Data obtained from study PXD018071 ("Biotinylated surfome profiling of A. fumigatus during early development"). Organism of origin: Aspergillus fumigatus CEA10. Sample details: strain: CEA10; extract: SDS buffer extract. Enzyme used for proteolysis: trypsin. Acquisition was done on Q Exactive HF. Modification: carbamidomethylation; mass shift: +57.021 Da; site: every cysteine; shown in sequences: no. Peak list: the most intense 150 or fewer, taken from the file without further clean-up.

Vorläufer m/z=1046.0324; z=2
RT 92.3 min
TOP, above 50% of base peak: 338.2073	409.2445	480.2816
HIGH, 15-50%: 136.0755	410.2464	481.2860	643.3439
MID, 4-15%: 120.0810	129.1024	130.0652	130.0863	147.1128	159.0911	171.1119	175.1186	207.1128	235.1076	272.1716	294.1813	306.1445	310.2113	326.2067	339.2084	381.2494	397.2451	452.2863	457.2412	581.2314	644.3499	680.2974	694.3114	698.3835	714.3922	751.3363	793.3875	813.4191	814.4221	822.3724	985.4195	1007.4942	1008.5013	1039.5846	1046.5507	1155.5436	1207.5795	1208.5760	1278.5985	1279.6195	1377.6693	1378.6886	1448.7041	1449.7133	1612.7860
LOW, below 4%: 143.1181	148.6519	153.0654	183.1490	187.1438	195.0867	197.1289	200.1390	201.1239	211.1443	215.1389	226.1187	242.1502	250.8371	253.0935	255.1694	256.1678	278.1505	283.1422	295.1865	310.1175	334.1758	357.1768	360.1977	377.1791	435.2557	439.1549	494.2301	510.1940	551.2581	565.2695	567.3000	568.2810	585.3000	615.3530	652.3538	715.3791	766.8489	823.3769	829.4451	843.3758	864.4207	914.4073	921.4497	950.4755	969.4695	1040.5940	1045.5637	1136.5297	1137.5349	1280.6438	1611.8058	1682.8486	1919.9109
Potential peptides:
1. [Gln->pyro-Glu]-QLLAAYAVAAEGHDLQYFK - 0.99
Mods: cyclisation to pyroglutamate on the N-terminus
Formula: C98H143N23O28
Theoretical neutral mass: 2090.0473 Da
Explained intensity: 75%
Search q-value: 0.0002
Species: Aspergillus fumigatus
Stretches of unproven order: Q1-L3
Annotation:
409.2445  b4
480.2816  b5
338.2073  b3
643.3439  b6
481.2860  b5 M+1
410.2464  b4 M+1
136.0755  imm Y
339.2084  b3 M+1
714.3922  b7
1278.5985  y11
235.1076  AY internal
147.1128  y1
1007.4942  y8
1207.5795  y10
120.0810  imm F
294.1813  y2
698.3835  y5
129.1024  y1-18
130.0863  y1-17
813.4191  y6
1377.6693  y12
381.2494  a4
310.2113  a3
1449.7133  y13 M+1
644.3499  b6 M+1
306.1445  AAY internal
1448.7041  y13
207.1128  b2-18
457.2412  y3
452.2863  a5
1208.5760  y10 M+1
171.1119  AV internal
1008.5013  y8 M+1
814.4221  y6 M+1
585.3000  y4
242.1502  LQ internal
143.1181  AV-28 internal
197.1289  a2
1137.5349  y9 M+1
568.2810  y4-17
334.1758  YAV internal
357.1768  DLQ internal
439.1549  EGHD internal
377.1791  AAYA internal
1136.5297  y9
256.1678  LAA internal
1611.8058  y14
253.0935  HD internal
950.4755  y7
615.3530  a6
1682.8486  y15
295.1865  y2 M+1
195.0867  GH internal